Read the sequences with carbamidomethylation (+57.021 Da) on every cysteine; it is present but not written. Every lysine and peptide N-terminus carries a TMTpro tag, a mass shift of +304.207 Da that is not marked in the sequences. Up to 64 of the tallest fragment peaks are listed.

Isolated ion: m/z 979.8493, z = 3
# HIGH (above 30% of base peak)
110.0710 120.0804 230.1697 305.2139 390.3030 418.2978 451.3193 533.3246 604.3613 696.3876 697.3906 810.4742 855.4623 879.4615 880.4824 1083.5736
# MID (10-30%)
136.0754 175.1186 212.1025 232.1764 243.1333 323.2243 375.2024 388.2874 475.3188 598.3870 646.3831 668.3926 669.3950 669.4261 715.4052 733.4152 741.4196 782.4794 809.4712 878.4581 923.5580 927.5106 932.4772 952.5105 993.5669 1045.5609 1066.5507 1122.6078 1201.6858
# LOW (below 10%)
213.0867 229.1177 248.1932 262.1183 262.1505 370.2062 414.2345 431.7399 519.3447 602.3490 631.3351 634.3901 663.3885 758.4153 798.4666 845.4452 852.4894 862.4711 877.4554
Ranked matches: {"NNLSFIETSALDSTNVEEAFK": 0.99}
Chemical formula: C117[13C]14H207N27[15N]4O44
Calculated mass: 2936.5264 Da
Mass error: -0.1 ppm
Bonds covered: 10 of 20
Neutral mass: 2936.526 Da
Assignments: {"451.3193": "y1 +K", "598.3870": "y2 +F", "669.4261": "y3 +A", "798.4666": "y4 +E", "927.5106": "y5 +E", "646.3831": "b3 +NNL", "733.4152": "b4 +S", "880.4824": "b5 +F", "993.5669": "b6 +I", "1122.6078": "b7 +E", "715.4052": "b4-H2O", "862.4711": "b5-H2O", "852.4894": "a5", "120.0804": "immonium F", "305.2139": "whole tag"}

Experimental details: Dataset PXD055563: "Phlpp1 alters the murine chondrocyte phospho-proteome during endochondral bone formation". Taxon: Mus musculus. Recorded for this sample: material: chondrocytes; extract: total protein (unenriched); fraction: 01. The proteins were cleaved with trypsin. Data were collected on Orbitrap Fusion Lumos.